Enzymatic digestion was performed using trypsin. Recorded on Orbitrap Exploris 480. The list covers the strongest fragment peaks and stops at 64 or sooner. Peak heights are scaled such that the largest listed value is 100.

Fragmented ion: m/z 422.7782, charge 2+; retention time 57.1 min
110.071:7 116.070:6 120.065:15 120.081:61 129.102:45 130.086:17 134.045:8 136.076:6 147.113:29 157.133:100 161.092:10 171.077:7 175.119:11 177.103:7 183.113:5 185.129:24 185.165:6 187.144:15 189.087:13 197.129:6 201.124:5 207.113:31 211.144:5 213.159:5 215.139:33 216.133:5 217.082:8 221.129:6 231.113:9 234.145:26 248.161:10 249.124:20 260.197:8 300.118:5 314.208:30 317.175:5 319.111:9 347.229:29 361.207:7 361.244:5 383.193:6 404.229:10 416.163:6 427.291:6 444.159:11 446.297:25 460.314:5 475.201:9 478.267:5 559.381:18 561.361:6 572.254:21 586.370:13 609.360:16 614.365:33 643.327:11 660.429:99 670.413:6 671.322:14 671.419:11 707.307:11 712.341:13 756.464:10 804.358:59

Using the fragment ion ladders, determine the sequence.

Precursor m/z 422.7782 at 2+ works out to 843.542 Da neutral mass.

y series (read from the C-terminus; start 19.018, water plus a proton):
y1 147.113: +128.095 = K
y2 234.145: +87.032 = S
y3 347.229: +113.084 = L/I
y4 446.297: +99.068 = V
y5 559.381: +113.084 = L/I
y6 660.429: +101.048 = T
Mass difference, last y ion to MH+: 184.12 = a gap (could be A + L/I, in either order)

Combined: <gap 184.12>TLVLSK. These steps give only the mass of each gap. Read L as L or I.

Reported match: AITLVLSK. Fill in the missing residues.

- AI: calculated 184.121, observed 184.12
Its calculated mass is 843.543 Da, and the precursor gives 843.542.

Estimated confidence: high
Peak identities:
147.113  y1
234.145  y2
347.229  y3
446.297  y4
559.381  y5
660.429  y6
185.129  b2
129.102  y1-18
130.086  y1-17
216.133  y2-18
215.139  y4-17^2
157.133  a2
314.208  internal TLV
427.291  internal ITLV